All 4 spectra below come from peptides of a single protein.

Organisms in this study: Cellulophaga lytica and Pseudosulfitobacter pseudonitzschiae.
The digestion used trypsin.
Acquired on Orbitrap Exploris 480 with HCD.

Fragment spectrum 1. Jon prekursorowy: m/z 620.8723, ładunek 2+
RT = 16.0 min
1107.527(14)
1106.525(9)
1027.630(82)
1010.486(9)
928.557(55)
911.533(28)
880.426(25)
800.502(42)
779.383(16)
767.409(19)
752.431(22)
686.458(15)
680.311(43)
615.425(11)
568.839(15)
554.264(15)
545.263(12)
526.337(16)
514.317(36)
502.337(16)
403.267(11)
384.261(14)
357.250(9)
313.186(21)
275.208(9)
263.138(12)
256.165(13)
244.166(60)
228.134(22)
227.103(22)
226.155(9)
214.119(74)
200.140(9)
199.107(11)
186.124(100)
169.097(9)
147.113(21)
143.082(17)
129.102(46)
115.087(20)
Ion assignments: 147.113 -> y1 +K, 275.208 -> y2 +K, 403.267 -> y3 +Q, 502.337 -> y4 +V, 615.425 -> y5 +L, 686.458 -> y6 +A, 800.502 -> y7 +N, 928.557 -> y8 +Q, 1027.630 -> y9 +V, 514.317 -> y9 2+, 214.119 -> b2 +NV, 313.186 -> b3 +V, 129.102 -> y1-H2O, 911.533 -> y8-NH3, 186.124 -> a2, 200.140 -> internal VQ-CO, 228.134 -> internal VQ
Likeliest peptide: NVVQNALVQKK - very strong
Further peaks fit a co-eluting peptide: AALAKAPEPETVSEDTTK (3+), giving 143.082 -> b2, 256.165 -> b3, 526.337 -> b6, 680.311 -> y6, 752.431 -> b8, 779.383 -> y7, 880.426 -> y8, 1106.525 -> y10

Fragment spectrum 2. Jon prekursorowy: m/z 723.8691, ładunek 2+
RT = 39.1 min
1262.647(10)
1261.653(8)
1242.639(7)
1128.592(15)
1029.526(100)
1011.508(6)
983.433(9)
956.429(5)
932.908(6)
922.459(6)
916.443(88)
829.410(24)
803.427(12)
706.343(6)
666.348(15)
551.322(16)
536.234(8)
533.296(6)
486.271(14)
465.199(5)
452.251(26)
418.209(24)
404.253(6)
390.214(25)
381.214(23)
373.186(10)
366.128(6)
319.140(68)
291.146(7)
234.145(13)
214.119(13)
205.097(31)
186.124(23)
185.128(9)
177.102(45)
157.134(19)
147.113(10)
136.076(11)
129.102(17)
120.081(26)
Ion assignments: 147.113 -> y1 +K, 234.145 -> y2 +S, 381.214 -> y3 +F, 452.251 -> y4 +A, 551.322 -> y5 +V, 666.348 -> y6 +D, 829.410 -> y7 +Y, 916.443 -> y8 +S, 1029.526 -> y9 +L, 1128.592 -> y10 +V, 1242.639 -> y11 +N, 205.097 -> b2 +GF, 319.140 -> b3 +N, 418.209 -> b4 +V, 129.102 -> y1-H2O, 1011.508 -> y9-H2O, 177.102 -> a2, 291.146 -> a3, 390.214 -> a4, 186.124 -> internal NV-CO, 214.119 -> internal NV, 366.128 -> internal SYD, 465.199 -> internal SYDV, 120.081 -> imm F, 136.076 -> imm Y
Likeliest peptide: GFNVLSYDVAFSK - very strong

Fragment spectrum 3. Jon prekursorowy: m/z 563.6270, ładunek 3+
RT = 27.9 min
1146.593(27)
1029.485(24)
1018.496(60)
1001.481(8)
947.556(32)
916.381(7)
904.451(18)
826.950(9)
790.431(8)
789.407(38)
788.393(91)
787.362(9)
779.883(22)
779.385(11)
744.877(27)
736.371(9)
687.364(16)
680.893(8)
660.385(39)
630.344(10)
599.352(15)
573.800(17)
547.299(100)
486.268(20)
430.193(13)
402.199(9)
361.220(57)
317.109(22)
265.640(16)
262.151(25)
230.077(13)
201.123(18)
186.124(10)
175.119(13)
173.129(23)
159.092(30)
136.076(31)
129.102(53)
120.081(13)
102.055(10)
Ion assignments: 175.119 -> y1 +R, 262.151 -> y2 +S, 361.220 -> y3 +V, 547.299 -> y4 +W, 660.385 -> y5 +L, 904.451 -> y7 +DE, 1018.496 -> y8 +N, 1146.593 -> y9 +K, 573.800 -> y9 2+, 630.344 -> y10 2+ +L, 687.364 -> y11 2+ +N, 744.877 -> y12 2+ +D, 788.393 -> y13 2+ +S, 201.123 -> b2 +IS, 430.193 -> b4 +DN, 1029.485 -> b9, 265.640 -> y4-NH3 2+, 736.371 -> y12-NH3 2+, 779.385 -> y13-H2O 2+, 779.883 -> y13-NH3 2+, 173.129 -> a2, 402.199 -> a4, 230.077 -> internal DN, 317.109 -> internal SDN, 486.268 -> internal LWVS, 102.055 -> imm E, 159.092 -> imm W
Likeliest peptide: ISDNLKNDELWVSR - very strong

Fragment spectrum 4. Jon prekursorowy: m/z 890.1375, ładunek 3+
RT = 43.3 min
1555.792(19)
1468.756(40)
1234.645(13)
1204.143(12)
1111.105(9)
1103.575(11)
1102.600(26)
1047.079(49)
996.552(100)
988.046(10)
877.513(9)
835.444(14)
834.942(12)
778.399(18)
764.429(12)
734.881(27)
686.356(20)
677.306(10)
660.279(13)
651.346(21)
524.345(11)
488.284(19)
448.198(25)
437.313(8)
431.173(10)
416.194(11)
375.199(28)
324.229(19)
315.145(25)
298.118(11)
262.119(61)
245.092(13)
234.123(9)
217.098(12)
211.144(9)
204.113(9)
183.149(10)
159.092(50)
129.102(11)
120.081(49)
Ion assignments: 375.199 -> y4, 488.284 -> y5 +L, 651.346 -> y6 +Y, 764.429 -> y7 +L, 877.513 -> y8 +I, 1234.645 -> y11 +NQD, 686.356 -> y12 2+ +H, 1468.756 -> y13 +P, 734.881 -> y13 2+, 1555.792 -> y14 +S, 778.399 -> y14 2+, 834.942 -> y15 2+ +L, 996.552 -> y18 2+ +PIL, 1047.079 -> y19 2+ +T, 1111.105 -> y20 2+ +Q, 1204.143 -> y21 2+ +W, 262.119 -> b2 +FN, 448.198 -> b3 +W, 677.306 -> b5 +QT, 129.102 -> y1-H2O, 1102.600 -> y10-H2O, 1103.575 -> y10-NH3, 988.046 -> y18-NH3 2+, 245.092 -> b2-NH3, 431.173 -> b3-NH3, 660.279 -> b5-NH3, 234.123 -> a2, 183.149 -> internal PI-CO, 211.144 -> internal PI, 315.145 -> internal WQ, 324.229 -> internal PIL, 416.194 -> internal WQT, 437.313 -> internal PILL, 524.345 -> internal PILLS, 120.081 -> imm F, 159.092 -> imm W, 835.444 -> y15 2+ isotope
Likeliest peptide: FNWQTPILLSPHNQDILYLGGNK - very strong

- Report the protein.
  Glycosyl hydrolase BNR repeat-containing protein (Celly_1400, F0RHW3, Cellulophaga lytica).

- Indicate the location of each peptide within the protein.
  NVVQNALVQKK (20-30), FNWQTPILLSPHNQDILYLGGNK (587-609), ISDNLKNDELWVSR (676-689), GFNVLSYDVAFSK (885-897).

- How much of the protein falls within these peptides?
  61/944 residues (6%).